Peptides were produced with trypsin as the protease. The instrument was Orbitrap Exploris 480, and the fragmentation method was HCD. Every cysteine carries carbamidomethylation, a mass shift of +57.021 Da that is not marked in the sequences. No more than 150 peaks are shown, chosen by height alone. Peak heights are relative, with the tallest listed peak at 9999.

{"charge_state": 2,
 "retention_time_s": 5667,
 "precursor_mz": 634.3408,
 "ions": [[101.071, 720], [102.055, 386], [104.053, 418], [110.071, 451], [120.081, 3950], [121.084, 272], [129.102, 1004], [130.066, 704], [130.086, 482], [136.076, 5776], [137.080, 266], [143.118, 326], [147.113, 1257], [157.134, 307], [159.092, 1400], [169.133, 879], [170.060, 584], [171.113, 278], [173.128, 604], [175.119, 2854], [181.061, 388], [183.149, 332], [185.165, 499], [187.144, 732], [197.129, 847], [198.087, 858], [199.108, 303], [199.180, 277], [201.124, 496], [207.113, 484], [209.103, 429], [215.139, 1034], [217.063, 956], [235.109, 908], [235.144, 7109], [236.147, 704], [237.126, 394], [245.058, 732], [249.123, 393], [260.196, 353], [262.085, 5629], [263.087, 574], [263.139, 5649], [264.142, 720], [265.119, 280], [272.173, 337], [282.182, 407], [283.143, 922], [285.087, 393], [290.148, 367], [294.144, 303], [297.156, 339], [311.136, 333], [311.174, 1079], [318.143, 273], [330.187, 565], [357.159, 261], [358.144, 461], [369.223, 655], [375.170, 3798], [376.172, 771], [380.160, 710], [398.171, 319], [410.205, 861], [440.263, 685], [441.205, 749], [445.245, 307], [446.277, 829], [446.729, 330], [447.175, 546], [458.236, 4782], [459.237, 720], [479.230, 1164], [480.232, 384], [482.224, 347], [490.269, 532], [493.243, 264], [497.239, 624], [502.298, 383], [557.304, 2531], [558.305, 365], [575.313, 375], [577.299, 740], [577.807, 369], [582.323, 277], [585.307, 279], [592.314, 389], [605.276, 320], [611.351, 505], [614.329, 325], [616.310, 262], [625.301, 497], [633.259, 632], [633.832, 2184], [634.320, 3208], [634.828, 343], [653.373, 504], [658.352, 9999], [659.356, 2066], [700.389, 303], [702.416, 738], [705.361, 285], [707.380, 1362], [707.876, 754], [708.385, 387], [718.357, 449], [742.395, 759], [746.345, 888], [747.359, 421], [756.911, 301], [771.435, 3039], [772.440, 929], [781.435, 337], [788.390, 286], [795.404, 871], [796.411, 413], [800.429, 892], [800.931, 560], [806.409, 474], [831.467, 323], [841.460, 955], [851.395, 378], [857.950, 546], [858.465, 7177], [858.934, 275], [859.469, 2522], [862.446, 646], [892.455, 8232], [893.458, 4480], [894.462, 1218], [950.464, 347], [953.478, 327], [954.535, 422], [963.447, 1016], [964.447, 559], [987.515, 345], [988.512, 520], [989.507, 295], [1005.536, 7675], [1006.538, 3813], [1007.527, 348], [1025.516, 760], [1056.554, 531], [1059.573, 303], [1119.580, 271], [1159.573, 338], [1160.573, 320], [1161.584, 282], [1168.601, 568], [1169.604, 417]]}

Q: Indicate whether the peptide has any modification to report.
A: No, none to report.

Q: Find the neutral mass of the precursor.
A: Neutral mass: 1266.667 Da; formula: (m/z − 1.00728) × 2.

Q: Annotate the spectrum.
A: 175.12 = y(1), 290.15 = y(2), 458.24 = y(4), 557.30 = y(5), 658.35 = y(6), 771.44 = y(7), 858.47 = y(8), 1005.54 = y(9), 1168.60 = y(10), 263.14 = b(2), 410.21 = b(3), 497.24 = b(4), 441.21 = y(4)-NH3, 988.51 = y(9)-NH3, 479.23 = b(4)-H2O, 592.31 = b(5)-H2O, 235.14 = a(2), 169.13 = VP-CO internal, 173.13 = SI-CO internal, 187.14 = IT-CO internal, 197.13 = VP internal, 201.12 = SI internal, 207.11 = FS-CO internal, 215.14 = IT internal, 235.11 = FS internal, 283.14 = YF-CO internal, 311.14 = YF internal, 380.16 = YFS-H2O internal, 398.17 = YFS internal, 120.08 = F immonium, 136.08 = Y immonium, 121.08 = F immonium 13C, 137.08 = Y immonium 13C, 236.15 = a(2) 13C, 264.14 = b(2) 13C, 459.24 = y(4) 13C, 480.23 = b(4)-H2O 13C, 558.31 = y(5) 13C, 659.36 = y(6) 13C, 772.44 = y(7) 13C, 859.47 = y(8) 13C, 989.51 = y(9)-NH3 13C, 1006.54 = y(9) 13C, 1169.60 = y(10) 13C

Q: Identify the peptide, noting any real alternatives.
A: VYFSITVPADR
How sure: almost certain, 99%
Further peaks fit a co-eluting peptide: M[Oxidation]NLPGYEWLK, charge 2, m/z 633.81; its peaks: 147.11 = y(1), 260.20 = y(2), 262.09 = b(2), 375.17 = b(3), 446.28 = y(3), 795.40 = y(6), 892.46 = y(7), 1119.58 = y(9)